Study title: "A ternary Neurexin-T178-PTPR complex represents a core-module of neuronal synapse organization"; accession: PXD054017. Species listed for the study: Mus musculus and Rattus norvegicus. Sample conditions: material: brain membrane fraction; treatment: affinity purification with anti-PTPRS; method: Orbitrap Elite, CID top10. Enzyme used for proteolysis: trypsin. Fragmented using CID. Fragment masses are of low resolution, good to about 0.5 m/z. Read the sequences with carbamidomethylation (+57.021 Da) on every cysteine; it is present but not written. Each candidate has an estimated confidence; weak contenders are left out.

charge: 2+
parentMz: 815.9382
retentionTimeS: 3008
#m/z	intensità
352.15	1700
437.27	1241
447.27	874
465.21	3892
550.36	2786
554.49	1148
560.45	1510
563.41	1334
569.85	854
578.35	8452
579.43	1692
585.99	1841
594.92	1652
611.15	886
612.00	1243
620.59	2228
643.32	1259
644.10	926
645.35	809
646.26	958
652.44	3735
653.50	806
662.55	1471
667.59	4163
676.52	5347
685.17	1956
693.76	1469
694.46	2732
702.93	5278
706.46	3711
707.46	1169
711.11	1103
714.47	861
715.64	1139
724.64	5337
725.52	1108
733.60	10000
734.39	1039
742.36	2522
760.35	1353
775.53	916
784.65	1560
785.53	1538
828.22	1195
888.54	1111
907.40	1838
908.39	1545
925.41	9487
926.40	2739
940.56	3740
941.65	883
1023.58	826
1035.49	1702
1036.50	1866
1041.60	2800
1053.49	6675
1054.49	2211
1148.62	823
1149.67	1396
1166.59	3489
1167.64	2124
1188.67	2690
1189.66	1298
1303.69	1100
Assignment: LITHLKPHTFYNF
Confidence in the match: firm
PTMs: none
Chemical formula: C80H115N19O18
Intensity explained: 65%
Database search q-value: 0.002
Measured neutral mass: 1629.862 Da
Peak assignments: 733.60 b12++; 925.41 y7; 578.35 b5; 1053.49 y8; 676.52 b11++; 702.93 y11++; 465.21 b4; 940.56 b8; 652.44 y10++; 706.46 b6; 1166.59 y9; 1041.60 b9; 550.36 a5; 926.40 y7 isotope; 1188.67 b10; 1054.49 y8 isotope; 1167.64 y9 isotope; 1036.50 y8-NH3; 907.40 y7-H2O; 1035.49 y8-H2O; 579.43 b5 isotope; 1189.66 b10 isotope; 437.27 a4; 828.22 y6; 707.46 b6 isotope; 1303.69 y10; 775.53 a7; 941.65 b8 isotope; 447.27 b4-H2O; 1023.58 b9-H2O; 1148.62 y9-H2O